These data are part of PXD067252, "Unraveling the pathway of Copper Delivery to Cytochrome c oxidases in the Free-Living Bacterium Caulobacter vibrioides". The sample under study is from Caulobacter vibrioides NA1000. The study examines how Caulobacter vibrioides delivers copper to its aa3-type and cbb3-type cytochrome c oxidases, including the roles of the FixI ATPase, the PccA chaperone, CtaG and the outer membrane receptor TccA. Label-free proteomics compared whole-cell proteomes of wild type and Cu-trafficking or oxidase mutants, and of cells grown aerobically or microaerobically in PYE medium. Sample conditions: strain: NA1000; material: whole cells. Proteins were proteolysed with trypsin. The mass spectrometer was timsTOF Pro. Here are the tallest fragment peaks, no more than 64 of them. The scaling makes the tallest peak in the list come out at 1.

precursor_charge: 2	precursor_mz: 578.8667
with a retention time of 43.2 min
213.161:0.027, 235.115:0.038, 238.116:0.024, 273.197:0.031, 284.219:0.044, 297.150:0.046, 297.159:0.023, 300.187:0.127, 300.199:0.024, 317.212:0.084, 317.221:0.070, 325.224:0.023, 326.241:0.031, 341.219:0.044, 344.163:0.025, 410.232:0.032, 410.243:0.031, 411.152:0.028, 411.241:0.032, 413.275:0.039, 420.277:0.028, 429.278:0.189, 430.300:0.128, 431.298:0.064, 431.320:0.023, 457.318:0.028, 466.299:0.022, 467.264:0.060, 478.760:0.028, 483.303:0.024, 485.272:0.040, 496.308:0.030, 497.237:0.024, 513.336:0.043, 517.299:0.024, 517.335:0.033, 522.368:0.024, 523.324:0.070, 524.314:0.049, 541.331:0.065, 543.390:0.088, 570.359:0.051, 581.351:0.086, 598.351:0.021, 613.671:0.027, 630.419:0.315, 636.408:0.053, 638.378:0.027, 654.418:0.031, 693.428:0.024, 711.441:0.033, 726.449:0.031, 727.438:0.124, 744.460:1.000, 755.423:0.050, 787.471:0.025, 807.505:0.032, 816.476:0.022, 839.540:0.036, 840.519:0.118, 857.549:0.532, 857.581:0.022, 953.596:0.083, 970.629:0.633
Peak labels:
y3: 317.221
y4: 430.300
y5: 543.390
y6: 630.419
y7: 744.460
y8: 857.549
y8^2+: 429.278
y9: 970.629
b3: 300.187
b4: 413.275
b7: 727.438
b8: 840.519
y7-H2O: 726.449
y8-H2O: 839.540
y8-H2O^2+: 420.277
y9-NH3: 953.596
p-NH3^2+: 570.359
internal VL: 213.161
internal VLL: 326.241
internal LLN: 341.219
Possible sequences:
- SVLLNSIIGLK (0.99)
Mods: none
Formula: C53H97N13O15
Calculated monoisotopic mass: 1155.7227 Da
Explained intensity: 70%
Source protein: ABC transporter ATP-binding protein (CCNA_02404, A0A0H3C8Z9)
Position in protein: 60-70
Order not shown by the fragments: S1-V2, G9-K11